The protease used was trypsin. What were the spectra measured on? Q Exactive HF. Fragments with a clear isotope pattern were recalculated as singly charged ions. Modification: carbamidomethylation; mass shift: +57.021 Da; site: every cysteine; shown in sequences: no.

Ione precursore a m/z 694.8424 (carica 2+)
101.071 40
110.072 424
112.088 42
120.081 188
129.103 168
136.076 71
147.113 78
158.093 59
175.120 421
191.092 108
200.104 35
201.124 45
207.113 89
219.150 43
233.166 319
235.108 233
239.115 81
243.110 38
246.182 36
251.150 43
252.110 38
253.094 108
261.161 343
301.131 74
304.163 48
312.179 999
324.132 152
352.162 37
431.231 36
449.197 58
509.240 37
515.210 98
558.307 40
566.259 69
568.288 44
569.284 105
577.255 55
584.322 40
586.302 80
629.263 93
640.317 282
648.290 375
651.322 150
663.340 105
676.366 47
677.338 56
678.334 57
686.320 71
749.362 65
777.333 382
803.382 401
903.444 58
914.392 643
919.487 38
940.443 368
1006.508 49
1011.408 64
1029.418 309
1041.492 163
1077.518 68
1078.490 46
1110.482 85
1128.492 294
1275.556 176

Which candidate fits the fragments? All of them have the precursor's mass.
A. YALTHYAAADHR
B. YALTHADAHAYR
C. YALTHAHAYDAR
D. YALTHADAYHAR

A fits best. b and y ions matched: 11 for A, 6 for B, 6 for C and 6 for D.

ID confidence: 0.99
Peak annotations: y1+ 175.120, y2+ 312.179, y5+ 569.284, y6+ 640.317, y7+ 803.382, y8+ 940.443, y9+ 1041.492, b2+ 235.108, b5+ 586.302, b6+ 749.362, b10+ 1077.518, y1-NH3+ 158.093, b4-H2O+ 431.231, b5-H2O+ 568.288, a2+ 207.113, a5+ 558.307, p-NH3++ 686.320, internal-TH 239.115, internal-DH 253.094, internal-HY 301.131, internal-ADH 324.132, imm. H 110.072, imm. R-NH3 112.088, imm. Y 136.076